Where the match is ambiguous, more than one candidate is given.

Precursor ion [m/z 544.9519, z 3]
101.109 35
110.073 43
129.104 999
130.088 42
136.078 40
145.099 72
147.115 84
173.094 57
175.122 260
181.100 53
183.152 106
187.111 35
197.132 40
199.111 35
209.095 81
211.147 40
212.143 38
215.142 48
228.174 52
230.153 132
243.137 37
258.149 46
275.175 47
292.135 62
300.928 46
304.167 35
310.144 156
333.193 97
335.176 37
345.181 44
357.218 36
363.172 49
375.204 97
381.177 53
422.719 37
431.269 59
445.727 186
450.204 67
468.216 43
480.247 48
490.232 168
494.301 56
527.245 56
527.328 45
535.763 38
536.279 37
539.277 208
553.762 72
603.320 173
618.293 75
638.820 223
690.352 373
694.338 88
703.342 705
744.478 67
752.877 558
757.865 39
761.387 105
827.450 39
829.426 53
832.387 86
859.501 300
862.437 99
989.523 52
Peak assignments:
175.12 → y1
445.73 → y7++
553.76 → y9++
638.82 → y11++
703.34 → y12++
752.88 → y13++
228.17 → b2
357.22 → b3
527.33 → b5
694.34 → y12-H2O++
211.15 → b2-NH3
199.11 → b4-NH3++
101.11 → a1
539.28 → prec-NH3+++
258.15 → internal-GIS
ID: KVEGISEVRDETDR [90%]
PTMs: none
Formula: C66H113N21O27
Intensity explained: 36%
Cleavages seen: 6 of 13
Species: Brochothrix thermosphacta
Measured neutral mass: 1631.834 Da

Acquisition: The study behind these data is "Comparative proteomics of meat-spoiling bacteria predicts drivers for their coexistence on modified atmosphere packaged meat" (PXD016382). The sample: material: bacterial cells; medium: meat simulation medium; time: exponential growth phase. Proteolytic enzyme: trypsin. Instrument and fragmentation method: Q Exactive HF-X, HCD.